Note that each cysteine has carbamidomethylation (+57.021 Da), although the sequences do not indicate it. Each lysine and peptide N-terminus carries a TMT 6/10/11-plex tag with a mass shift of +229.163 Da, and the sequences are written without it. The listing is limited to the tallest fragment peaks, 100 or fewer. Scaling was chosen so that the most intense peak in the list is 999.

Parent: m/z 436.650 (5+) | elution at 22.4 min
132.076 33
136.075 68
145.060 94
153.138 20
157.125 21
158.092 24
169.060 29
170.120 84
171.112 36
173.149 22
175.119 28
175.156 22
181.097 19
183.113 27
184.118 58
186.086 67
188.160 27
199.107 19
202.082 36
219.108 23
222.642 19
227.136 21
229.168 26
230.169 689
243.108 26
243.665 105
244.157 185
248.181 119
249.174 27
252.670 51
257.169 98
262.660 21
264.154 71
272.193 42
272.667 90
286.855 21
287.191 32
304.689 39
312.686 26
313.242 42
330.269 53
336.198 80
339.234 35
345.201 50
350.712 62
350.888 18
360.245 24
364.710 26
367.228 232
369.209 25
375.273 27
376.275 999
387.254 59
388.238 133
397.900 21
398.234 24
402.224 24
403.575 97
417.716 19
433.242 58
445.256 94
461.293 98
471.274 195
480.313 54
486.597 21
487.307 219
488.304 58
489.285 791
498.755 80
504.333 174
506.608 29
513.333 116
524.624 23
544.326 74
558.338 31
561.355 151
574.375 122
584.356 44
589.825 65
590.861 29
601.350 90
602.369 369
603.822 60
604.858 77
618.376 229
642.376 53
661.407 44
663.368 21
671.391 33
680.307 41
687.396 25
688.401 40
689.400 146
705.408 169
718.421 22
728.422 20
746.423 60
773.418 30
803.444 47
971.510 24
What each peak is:
ion	m/z
b1^2	184.118
whole tag	230.169
y2^2	257.169
b3^2	304.689
y3-H2O^2	312.686
a1	339.234
b1	367.228
b4^2	369.209
y1	376.275
b6^3	403.575
b5-NH3^2	417.716
p-NH3^5	433.242
b2	480.313
y2	513.333
y9^3	524.624
int. ENK	601.350
b6^2	604.858
y3	642.376
y4	773.418
y6	971.510
Likeliest peptide: HLQENKPTMEHK (prob. 99%)
Modifications: only the fixed ones | Formula: C87[13C]12H162N23[15N]3O26S | Matched intensity: 33% | Bonds covered: 9 of 11 | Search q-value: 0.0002 | Neutral mass: 2178.214 Da

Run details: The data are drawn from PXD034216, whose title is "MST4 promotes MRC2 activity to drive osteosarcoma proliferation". Species: Homo sapiens. Proteolysis was carried out with trypsin. The fragmentation method was HCD, and the measurements were made on Orbitrap Fusion.